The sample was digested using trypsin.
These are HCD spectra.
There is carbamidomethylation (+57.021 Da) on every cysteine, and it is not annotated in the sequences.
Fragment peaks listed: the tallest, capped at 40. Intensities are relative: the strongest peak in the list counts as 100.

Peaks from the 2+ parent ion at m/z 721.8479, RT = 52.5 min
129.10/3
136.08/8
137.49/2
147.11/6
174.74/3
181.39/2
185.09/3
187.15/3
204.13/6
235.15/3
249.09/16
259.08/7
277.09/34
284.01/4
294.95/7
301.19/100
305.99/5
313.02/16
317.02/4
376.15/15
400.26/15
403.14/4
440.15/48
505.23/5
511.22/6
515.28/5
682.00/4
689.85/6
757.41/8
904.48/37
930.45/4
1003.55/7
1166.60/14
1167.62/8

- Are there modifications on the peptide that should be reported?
  Yes, this peptide carries oxidation on M1.

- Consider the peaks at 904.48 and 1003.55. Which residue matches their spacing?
  Observed 99.07, residue mass 99.07, matched to valine (V).

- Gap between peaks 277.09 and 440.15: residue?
  They sit 163.06 apart, and that matches tyrosine (Y) (residue mass 163.06).

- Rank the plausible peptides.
  M[Oxidation]EYVFELDVPGK
Estimated confidence: near certain
Other candidates: n/a

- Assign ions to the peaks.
  129.10 = y1-H2O, 136.08 = Imm-Y, 147.11 = y1, 204.13 = y2, 249.09 = a2, 259.08 = b2-H2O, 277.09 = b2, 301.19 = y3, 376.15 = b3-CH4SO, 400.26 = y4, 440.15 = b3, 505.23 = internal FELD, 515.28 = y5, 689.85 = precursor-CH4SO(2+), 757.41 = y7, 904.48 = y8, 1003.55 = y9, 1166.60 = y10